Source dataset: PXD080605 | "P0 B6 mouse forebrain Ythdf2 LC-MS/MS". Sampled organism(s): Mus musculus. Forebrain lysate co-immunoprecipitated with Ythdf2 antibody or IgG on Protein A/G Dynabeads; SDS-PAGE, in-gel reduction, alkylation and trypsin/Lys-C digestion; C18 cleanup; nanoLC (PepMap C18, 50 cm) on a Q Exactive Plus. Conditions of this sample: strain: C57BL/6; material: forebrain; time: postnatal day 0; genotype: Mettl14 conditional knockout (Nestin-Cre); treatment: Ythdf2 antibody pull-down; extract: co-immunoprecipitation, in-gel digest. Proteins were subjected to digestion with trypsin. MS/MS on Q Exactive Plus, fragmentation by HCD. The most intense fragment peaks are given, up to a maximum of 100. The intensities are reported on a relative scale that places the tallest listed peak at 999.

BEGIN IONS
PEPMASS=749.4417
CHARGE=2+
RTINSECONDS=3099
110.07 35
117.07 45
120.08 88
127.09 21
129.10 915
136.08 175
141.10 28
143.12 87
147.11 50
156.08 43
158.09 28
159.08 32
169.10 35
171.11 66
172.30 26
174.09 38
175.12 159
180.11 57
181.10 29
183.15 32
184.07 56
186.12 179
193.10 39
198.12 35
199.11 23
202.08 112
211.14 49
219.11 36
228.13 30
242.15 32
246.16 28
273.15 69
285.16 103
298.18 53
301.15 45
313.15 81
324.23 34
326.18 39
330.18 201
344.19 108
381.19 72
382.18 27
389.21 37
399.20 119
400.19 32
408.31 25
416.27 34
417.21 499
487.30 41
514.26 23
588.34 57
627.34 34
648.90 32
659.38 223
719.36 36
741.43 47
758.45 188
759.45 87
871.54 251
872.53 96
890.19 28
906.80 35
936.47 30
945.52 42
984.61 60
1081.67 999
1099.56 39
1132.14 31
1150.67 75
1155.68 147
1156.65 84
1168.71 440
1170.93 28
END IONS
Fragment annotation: y1 +R (175.12) | y2 +A (246.16) | y4 +VA (416.27) | y5 +A (487.30) | y6 +T (588.34) | y7 +A (659.38) | y8 +V (758.45) | y9 +L (871.54) | y10 +I (984.61) | y11 +P (1081.67) | y12 +S (1168.71) | y13++ +K (648.90) | b2 +[+57.0215]-SG (202.08) | b3 +K (330.18) | b4 +S (417.21) | b5 +P (514.26) | b6 +I (627.34) | y1-NH3 (158.09) | y8-NH3 (741.43) | y12-H2O (1150.67) | b2-H2O (184.07) | b3-NH3 (313.15) | b4-H2O (399.20) | b4-NH3 (400.19) | a1 (117.07) | a2 (174.09) | a4 (389.21) | int(VA-CO) (143.12) | int(VA) (171.11) | int(PI-CO) (183.15) | int(GK) (186.12) | int(PI) (211.14) | int(AVA) (242.15) | int(GKS) (273.15) | int(SPI) (298.18) | int(PIL) (324.23)
Possible peptides: {"[+57.0215]-SGKSPILVATAVAAR": 0.75, "another sequence or form": 0.25}
Neutral mass: 1496.869 Da